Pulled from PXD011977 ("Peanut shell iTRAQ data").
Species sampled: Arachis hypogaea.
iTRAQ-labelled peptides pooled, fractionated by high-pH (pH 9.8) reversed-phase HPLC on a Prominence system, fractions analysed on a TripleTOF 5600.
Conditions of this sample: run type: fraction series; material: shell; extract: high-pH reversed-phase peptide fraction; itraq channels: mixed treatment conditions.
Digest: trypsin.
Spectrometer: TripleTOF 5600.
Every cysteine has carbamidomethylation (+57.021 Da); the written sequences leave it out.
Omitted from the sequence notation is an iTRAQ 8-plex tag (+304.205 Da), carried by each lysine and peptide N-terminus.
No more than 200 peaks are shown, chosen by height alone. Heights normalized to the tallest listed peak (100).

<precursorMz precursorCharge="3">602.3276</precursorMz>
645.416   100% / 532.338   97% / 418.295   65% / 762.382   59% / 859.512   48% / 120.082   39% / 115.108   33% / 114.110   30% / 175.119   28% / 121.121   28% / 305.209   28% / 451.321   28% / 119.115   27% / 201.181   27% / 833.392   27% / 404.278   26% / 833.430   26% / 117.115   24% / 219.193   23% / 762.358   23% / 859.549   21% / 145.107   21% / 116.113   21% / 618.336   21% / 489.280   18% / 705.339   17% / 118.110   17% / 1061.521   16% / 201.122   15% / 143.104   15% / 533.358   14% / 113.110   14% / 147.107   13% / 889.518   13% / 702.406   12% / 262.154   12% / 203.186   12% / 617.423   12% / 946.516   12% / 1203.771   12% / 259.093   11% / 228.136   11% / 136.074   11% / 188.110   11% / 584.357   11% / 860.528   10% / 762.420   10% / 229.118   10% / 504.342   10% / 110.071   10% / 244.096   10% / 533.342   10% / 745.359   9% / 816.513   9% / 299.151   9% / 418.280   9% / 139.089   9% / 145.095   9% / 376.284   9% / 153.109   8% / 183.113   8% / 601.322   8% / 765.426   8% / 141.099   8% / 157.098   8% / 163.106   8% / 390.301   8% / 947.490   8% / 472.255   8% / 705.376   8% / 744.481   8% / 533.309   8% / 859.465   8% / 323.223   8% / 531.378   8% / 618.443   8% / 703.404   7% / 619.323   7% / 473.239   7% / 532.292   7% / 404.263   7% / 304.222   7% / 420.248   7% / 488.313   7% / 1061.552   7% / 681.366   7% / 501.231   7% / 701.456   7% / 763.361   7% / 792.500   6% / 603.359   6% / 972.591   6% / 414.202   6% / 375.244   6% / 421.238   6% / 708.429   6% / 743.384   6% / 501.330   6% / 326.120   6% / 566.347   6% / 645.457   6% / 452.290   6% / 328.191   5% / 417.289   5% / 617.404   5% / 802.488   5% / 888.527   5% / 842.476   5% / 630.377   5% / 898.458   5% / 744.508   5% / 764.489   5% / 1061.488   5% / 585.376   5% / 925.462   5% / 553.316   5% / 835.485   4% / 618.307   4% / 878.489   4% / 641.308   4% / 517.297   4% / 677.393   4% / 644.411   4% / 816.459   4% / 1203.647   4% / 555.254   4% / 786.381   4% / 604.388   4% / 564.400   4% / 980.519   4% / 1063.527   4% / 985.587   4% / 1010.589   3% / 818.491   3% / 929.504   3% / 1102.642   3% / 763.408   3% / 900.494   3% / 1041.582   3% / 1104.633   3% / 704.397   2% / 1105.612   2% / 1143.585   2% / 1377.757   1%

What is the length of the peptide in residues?
It has 14 residues.

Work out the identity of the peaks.
tag reporter: 113.11
tag reporter: 114.11
tag reporter: 115.11
tag reporter: 116.11
tag reporter: 117.12
tag reporter: 118.11
tag reporter: 119.12
tag reporter: 121.12
y1: 175.12
y2: 262.15
cleaved tag: 305.21
a1: 390.30
b1: 418.30
y4-NH3: 472.26
y4: 489.28
a2: 504.34
b2: 532.34
b2 isotope: 533.34
a3: 617.42
y5: 618.31
b3: 645.42
y6: 705.34
b4: 744.48
y7-NH3: 745.36
y7: 762.38
b5-NH3: 842.48
b5: 859.51
b6: 972.59
y10: 1061.52

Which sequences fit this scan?
#1 LNLVDLAGSENISR (99%)

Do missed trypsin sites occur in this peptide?
None.